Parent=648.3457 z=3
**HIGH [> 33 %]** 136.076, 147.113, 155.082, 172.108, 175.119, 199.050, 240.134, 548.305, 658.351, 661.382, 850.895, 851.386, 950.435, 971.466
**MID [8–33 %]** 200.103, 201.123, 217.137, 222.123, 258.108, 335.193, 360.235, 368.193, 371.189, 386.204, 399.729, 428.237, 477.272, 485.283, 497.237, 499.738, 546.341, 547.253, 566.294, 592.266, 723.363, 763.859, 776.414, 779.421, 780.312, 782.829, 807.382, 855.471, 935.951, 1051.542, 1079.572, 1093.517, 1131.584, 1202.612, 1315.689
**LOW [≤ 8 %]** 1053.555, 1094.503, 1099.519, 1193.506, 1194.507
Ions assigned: {"y1": 147.11, "y3": 335.19, "y5": 477.27, "y6": 548.31, "y7": 661.38, "y8++": 399.73, "y9": 855.47, "y9++": 428.24, "y11": 1131.58, "y11++": 566.29, "y12": 1202.61, "y13": 1315.69, "y13++": 658.35, "y15++": 779.42, "b3": 386.20, "b2-H2O": 240.13, "b3-H2O": 368.19, "b4-H2O": 497.24}
Putative peptide: EKQEILAFEGHLAAASTK
How sure: high, 99%
PTMs: none | Theoretical neutral mass: 1942.0160 Da | Mass error: -0.4 ppm | Backbone bonds with an ion: 11 of 17 | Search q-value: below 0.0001 | Precursor neutral mass: 1942.015 Da | Stretches of unproven order: E1-Q3, E4-I5, F8-E9, S16-T17

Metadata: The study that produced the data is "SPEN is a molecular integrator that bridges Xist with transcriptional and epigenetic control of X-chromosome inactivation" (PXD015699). Sample source (organism): Mus musculus. Experimental condition: material: nuclear extract; extract: GFP-trap immunoprecipitate. The digest was prepared with trypsin. Note that the data were acquired on Q Exactive HF-X with HCD fragmentation.